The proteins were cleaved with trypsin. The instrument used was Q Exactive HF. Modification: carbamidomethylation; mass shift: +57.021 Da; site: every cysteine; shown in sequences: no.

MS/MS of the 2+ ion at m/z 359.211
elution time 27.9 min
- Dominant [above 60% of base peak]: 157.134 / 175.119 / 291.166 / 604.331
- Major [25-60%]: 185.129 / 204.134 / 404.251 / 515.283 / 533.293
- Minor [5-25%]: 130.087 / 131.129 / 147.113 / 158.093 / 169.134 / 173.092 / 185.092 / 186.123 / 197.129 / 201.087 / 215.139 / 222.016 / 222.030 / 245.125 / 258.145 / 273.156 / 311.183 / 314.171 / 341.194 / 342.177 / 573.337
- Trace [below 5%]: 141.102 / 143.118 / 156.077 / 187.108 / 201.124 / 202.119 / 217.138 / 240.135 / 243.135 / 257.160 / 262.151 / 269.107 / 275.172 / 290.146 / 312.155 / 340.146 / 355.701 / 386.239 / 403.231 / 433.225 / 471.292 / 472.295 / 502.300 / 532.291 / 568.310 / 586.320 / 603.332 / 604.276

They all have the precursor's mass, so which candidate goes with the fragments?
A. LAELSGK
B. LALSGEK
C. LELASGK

Choice A (LAELSGK). b and y ions matched to peaks: 8 for A, 4 for B and 5 for C.

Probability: 99%
Fragment assignments:
130.087 y1-NH3+
147.113 y1+
157.134 a2+
173.092 int. AE-CO
185.129 b2+
186.123 y2-H2O+
187.108 y2-NH3+
201.087 int. AE
201.124 int. LS
204.134 y2+
215.139 int. EL-CO
243.135 int. EL
258.145 y5-H2O++
273.156 y3-H2O+
291.166 y3+
314.171 b3+
386.239 y4-H2O+
404.251 y4+
515.283 y5-H2O+
533.293 y5+
586.320 y6-H2O+
604.331 y6+